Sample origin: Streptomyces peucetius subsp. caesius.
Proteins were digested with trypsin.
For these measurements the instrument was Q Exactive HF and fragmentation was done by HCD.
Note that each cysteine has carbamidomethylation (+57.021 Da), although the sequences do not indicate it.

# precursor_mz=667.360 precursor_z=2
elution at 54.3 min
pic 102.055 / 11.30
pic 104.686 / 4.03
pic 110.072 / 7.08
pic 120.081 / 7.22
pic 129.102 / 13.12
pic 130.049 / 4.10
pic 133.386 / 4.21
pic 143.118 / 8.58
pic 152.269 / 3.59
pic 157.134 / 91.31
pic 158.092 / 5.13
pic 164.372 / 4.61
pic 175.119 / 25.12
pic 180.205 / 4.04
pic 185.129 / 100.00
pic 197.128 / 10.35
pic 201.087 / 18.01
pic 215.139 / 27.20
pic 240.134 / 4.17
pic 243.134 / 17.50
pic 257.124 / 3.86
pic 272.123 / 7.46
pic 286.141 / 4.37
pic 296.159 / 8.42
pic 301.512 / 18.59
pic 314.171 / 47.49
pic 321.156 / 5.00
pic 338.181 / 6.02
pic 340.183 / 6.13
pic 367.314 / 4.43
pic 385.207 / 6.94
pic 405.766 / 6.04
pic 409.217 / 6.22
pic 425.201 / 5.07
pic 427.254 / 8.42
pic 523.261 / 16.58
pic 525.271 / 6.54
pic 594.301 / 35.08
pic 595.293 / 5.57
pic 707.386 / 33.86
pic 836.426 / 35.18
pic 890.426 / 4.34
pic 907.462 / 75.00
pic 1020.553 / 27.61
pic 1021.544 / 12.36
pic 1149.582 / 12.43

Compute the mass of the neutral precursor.
(m/z − 1.00728) × 2 = 1332.705 Da.

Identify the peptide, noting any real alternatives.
{"ALEIAELANAYR": "99%"}

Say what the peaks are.
102.06 [Imm-E] | 157.13 [a(2)+] | 158.09 [y(1)-NH3+] | 175.12 [y(1)+] | 185.13 [b(2)+] | 201.09 [int AE] | 215.14 [int LE-CO] | 243.13 [int LE] | 257.12 [int ANA] | 296.16 [b(3)-H2O+] | 314.17 [b(3)+] | 321.16 [y(2)-NH3+] | 338.18 [y(2)+] | 385.21 [int AELA] | 409.22 [y(3)+] | 427.25 [b(4)+] | 523.26 [y(4)+] | 594.30 [y(5)+] | 707.39 [y(6)+] | 836.43 [y(7)+] | 890.43 [y(8)-NH3+] | 907.46 [y(8)+] | 1020.55 [y(9)+] | 1149.58 [y(10)+]